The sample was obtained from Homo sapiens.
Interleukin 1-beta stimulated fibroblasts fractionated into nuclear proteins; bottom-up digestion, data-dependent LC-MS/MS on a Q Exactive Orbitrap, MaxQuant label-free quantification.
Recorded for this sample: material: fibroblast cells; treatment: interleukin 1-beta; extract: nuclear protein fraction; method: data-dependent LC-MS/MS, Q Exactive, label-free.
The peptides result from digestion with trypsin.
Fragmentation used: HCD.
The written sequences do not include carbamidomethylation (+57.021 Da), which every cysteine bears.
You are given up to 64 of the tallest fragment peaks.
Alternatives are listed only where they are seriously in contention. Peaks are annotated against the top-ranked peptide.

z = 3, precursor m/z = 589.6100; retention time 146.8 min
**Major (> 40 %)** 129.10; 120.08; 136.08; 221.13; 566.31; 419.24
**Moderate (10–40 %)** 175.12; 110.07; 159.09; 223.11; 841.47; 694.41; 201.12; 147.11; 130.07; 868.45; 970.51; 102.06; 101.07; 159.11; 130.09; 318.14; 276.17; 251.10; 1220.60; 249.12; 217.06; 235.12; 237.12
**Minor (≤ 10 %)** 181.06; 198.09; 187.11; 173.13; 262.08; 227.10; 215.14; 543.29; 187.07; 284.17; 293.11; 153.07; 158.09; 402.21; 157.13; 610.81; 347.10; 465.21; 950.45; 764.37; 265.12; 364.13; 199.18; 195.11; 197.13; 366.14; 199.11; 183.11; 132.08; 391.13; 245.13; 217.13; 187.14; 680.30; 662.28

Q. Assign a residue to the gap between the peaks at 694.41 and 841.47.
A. Gap of 147.06 observed, consistent with residue mass 147.07 for phenylalanine (F).

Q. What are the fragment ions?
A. 102.06 = imm. E; 120.08 = imm. F; 136.08 = imm. Y; 158.09 = y1-NH3; 175.12 = y1; 198.09 = b2-CH4SO; 262.08 = b2; 391.13 = b3; 402.21 = y3-NH3; 419.24 = y3; 566.31 = y4; 610.81 = y9++; 694.41 = y5; 841.47 = y6; 970.51 = y7; 1220.60 = y9

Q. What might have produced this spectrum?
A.
1) M[Oxidation]NEGVSYEFKFPFR (near certain, 99%)